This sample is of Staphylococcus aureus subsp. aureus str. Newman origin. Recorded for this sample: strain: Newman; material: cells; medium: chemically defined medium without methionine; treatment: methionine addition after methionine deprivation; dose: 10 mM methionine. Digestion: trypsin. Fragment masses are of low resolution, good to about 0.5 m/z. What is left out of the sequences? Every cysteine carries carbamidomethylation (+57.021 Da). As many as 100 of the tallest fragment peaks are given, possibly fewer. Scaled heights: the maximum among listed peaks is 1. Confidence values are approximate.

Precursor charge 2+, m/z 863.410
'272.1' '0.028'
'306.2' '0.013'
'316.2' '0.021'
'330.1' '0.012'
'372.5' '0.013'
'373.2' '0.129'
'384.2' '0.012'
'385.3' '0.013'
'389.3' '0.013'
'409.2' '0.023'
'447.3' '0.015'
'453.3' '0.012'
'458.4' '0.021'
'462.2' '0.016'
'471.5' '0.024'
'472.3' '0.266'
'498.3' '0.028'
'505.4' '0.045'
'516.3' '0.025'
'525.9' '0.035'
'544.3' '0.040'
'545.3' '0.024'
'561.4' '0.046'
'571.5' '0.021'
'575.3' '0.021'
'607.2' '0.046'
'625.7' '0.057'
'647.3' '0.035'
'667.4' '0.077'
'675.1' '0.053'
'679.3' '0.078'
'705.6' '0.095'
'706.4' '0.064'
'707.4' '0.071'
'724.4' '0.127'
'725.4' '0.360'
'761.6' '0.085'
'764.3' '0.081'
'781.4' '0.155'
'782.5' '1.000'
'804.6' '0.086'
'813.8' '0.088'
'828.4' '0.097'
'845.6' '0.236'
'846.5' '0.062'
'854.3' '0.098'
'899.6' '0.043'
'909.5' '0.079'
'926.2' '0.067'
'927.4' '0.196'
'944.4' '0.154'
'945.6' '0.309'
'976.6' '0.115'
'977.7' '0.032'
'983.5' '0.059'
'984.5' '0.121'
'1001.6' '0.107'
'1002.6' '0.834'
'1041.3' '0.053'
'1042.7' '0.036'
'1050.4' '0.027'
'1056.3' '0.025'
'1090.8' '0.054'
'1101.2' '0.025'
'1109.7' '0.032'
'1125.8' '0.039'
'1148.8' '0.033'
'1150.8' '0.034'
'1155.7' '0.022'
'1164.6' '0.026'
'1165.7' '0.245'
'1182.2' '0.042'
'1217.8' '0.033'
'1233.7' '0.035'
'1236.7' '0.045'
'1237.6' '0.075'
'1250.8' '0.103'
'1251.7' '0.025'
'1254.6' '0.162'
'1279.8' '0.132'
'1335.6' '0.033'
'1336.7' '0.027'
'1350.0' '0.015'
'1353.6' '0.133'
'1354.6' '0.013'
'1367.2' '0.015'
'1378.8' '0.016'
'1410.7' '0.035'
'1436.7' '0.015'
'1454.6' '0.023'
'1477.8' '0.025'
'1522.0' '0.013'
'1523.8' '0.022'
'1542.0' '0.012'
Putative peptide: VSEMNYGYGPGVVTSR[+10.0083], near certain
Explained intensity: 69%; Protein match: Staphylococcal secretory antigen ssaA2 (ssaA2, Q99RX4); Observed mass: 1724.805 Da; Residues the ladder does not order: S2-E3, P10-G11, S15-R16
Interpreted peaks: y2 at 272.1 | b3 at 316.2 | y3 at 373.2 | b4 at 447.3 | y4 at 472.3 | b5-17 at 544.3 | b5 at 561.4 | y5 at 571.5 | b6-17 at 707.4 | b6 at 724.4 | y7 at 725.4 | y14-18^2 at 761.6 | b7-17 at 764.3 | b7 at 781.4 | y8 at 782.5 | y15^2 at 813.8 | precursor-18^2 at 854.3 | b8-17 at 927.4 | b8 at 944.4 | y9 at 945.6 | b9-18 at 983.5 | b9-17 at 984.5 | b9 at 1001.6 | y10 at 1002.6 | y11 at 1165.7 | b12-18 at 1236.7 | b12-17 at 1237.6 | b12 at 1254.6 | y12 at 1279.8 | b13-18 at 1335.6 | b13 at 1353.6 | b13 isotope at 1354.6 | y13 at 1410.7 | b14-18 at 1436.7 | b14 at 1454.6 | b15-18 at 1523.8